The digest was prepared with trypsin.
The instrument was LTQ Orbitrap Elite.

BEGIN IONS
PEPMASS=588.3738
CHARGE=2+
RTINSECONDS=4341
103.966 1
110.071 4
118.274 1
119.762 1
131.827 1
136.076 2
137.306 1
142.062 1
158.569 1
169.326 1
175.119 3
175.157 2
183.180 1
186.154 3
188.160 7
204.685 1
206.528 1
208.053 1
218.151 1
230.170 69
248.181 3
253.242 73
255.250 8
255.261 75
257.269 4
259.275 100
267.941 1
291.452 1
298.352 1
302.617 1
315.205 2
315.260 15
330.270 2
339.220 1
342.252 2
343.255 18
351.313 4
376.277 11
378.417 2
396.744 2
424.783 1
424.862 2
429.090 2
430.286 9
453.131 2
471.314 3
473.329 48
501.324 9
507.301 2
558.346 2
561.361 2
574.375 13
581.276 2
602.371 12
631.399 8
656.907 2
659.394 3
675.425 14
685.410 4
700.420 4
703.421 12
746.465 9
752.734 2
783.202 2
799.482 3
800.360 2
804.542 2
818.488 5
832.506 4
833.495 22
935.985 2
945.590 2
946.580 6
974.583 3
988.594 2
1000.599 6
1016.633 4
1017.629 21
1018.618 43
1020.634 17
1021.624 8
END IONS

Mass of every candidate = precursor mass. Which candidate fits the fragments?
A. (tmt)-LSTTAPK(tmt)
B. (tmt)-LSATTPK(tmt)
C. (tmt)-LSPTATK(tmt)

Which one? B, (tmt)-LSATTPK(tmt). Ion types: b and y; matched: 7 for A, 11 for B and 5 for C.

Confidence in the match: 0.99
Fragment ions: 376.28 y1+, 473.33 y2+, 574.38 y3+, 675.43 y4+, 746.47 y5+, 833.50 y6+, 343.26 b1+, 430.29 b2+, 501.32 b3+, 602.37 b4+, 703.42 b5+, 685.41 b5-H2O+, 315.26 a1+, 230.17 whole tag